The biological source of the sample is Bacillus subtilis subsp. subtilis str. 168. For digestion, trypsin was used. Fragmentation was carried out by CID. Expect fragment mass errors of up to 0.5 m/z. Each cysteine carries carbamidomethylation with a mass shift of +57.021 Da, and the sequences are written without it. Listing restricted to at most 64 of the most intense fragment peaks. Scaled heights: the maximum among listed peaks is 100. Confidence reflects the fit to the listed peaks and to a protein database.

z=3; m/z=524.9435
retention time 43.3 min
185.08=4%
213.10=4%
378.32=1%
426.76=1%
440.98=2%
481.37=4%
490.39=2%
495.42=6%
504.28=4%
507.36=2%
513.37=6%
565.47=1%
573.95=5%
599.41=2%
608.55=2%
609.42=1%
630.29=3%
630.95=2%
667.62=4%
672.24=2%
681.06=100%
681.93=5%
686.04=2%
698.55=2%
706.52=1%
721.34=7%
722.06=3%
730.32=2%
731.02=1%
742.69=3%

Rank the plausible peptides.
{"LVTLYDRFRFEN": 0.99}

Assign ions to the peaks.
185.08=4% a2+
213.10=4% b2+
378.32=1% ?
426.76=1% ?
440.98=2% ?
481.37=4% ?
490.39=2% ?
495.42=6% ?
504.28=4% ?
507.36=2% ?
513.37=6% ?
565.47=1% ?
573.95=5% ?
599.41=2% ?
608.55=2% ?
609.42=1% ?
630.29=3% y9++
630.95=2% ?
667.62=4% ?
672.24=2% ?
681.06=100% y10++
681.93=5% ?
686.04=2% ?
698.55=2% ?
706.52=1% ?
721.34=7% ?
722.06=3% ?
730.32=2% ?
731.02=1% ?
742.69=3% ?

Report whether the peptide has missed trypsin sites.
2, located after R7 and R9.

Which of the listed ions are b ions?
b2.